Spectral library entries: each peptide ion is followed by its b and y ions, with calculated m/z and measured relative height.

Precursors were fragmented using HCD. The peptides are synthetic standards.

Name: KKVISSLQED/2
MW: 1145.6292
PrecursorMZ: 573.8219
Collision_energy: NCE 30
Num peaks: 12
134.045 57 y1
257.197 19 b2
263.087 33 y2
356.266 16 b3
391.146 30 y3
442.782 48 b8(2+)
469.350 58 b4
507.303 44 b9(2+)
556.382 23 b5
643.414 22 b6
756.498 54 b7
884.556 100 b8

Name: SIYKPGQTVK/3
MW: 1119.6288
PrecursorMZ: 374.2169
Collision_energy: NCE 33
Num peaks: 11
147.113 15 y1
201.123 6 b2
246.181 3 y2
315.184 8 y6(2+)
347.229 9 y3
379.232 4 y7(2+)
438.235 3 b8(2+)
475.287 4 y4
532.309 11 y5
629.362 100 y6
757.457 3 y7

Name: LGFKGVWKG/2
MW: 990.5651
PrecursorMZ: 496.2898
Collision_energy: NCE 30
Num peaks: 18
171.113 28 b2
204.134 64 y2
318.181 9 b3
337.703 10 y6(2+)
390.214 30 y3
394.726 2 b7(2+)
411.237 35 y7(2+)
439.748 80 y8(2+)
446.276 10 b4
458.774 15 b8(2+)
489.282 19 y4
503.298 11 b5
546.303 55 y5
602.366 58 b6
674.398 33 y6
788.445 100 b7
821.467 25 y7
878.488 49 y8

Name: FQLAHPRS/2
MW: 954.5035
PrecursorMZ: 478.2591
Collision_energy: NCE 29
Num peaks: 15
106.050 1 y1
248.635 7 y4(2+)
262.151 2 y2
276.134 51 b2
284.154 2 y5(2+)
340.696 11 y6(2+)
359.204 35 y3
389.218 10 b3
404.725 5 y7(2+)
460.255 2 b4
496.263 31 y4
567.300 54 y5
597.314 5 b5
680.384 100 y6
808.442 6 y7

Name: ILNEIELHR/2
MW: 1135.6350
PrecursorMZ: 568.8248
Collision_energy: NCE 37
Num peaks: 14
175.119 29 y1
227.175 23 b2
312.178 12 y2
334.198 2 y5(2+)
341.218 8 b3
425.262 25 y3
455.741 6 y7(2+)
470.261 5 b4
512.283 4 y8(2+)
554.305 43 y4
667.389 43 y5
796.431 30 y6
910.474 100 y7
1023.558 21 y8

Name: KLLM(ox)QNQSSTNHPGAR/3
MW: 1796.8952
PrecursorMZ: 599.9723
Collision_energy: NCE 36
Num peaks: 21
175.119 7 y1
200.619 2 y4(2+)
242.186 3 b2
246.156 2 y2
303.178 8 y3
326.170 4 y6(2+)
355.270 8 b3
372.707 3 b6(2+)
400.230 100 y4
436.737 3 b7(2+)
463.726 4 y9(2+)
537.289 17 y5
584.776 4 y11(2+)
651.332 14 y6
744.407 3 b6
752.380 13 y7
839.412 16 y8
926.444 20 y9
1054.502 4 y10
1168.545 3 y11
1261.620 4 b11

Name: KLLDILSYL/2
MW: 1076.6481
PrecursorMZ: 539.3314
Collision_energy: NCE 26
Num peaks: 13
132.102 71 y1
242.186 2 b2
295.165 70 y2
348.736 2 b6(2+)
355.270 8 b3
382.197 13 y3
392.252 9 b7(2+)
470.297 9 b4
495.281 8 y4
583.381 33 b5
696.465 47 b6
783.497 100 b7
946.561 86 b8

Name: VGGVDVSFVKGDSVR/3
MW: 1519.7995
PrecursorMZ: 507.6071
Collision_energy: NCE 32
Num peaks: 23
157.097 18 b2
175.119 5 y1
214.119 14 b3
331.185 3 y6(2+)
361.219 14 y3
380.719 2 y7(2+)
428.214 6 b5
454.253 6 y8(2+)
476.246 2 y4
497.769 20 y9(2+)
533.268 26 y5
547.304 22 y10(2+)
604.817 38 y11(2+)
654.351 8 y12(2+)
661.363 29 y6
673.851 1 b14(2+)
682.862 31 y13(2+)
711.373 100 y14(2+)
760.431 19 y7
907.500 15 y8
994.532 36 y9
1093.600 4 y10
1208.627 6 y11

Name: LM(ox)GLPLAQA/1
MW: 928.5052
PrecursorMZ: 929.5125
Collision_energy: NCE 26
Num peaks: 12
218.114 3 y2
261.127 3 b2
289.151 5 y3
318.148 11 b3
431.232 11 b4
499.287 100 y5
528.285 4 b5
612.372 2 y6
641.369 11 b6
669.393 4 y7
712.406 17 b7
840.465 13 b8

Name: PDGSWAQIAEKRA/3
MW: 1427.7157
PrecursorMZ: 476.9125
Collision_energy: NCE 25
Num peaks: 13
213.087 33 b2
287.669 22 y5(2+)
344.211 11 y6(2+)
374.251 22 y3
443.759 11 y8(2+)
503.294 33 y4
574.331 100 y5
608.825 44 y11(2+)
614.257 22 b6
666.339 44 y12(2+)
687.415 44 y6
742.315 33 b7
815.473 11 y7

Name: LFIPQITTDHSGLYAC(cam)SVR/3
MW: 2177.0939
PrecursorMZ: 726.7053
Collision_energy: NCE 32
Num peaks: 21
175.119 5 y1
261.160 87 b2
274.187 1 y2
361.219 3 y3
374.244 3 b3
521.250 5 y4
575.277 4 y10(2+)
592.287 9 y5
733.838 11 y13(2+)
755.350 12 y6
790.380 16 y14(2+)
854.410 13 y15(2+)
868.435 3 y7
902.936 100 y16(2+)
925.456 18 y8
959.478 11 y17(2+)
1012.488 24 y9
1149.547 14 y10
1264.574 4 y11
1365.622 4 y12
1466.669 4 y13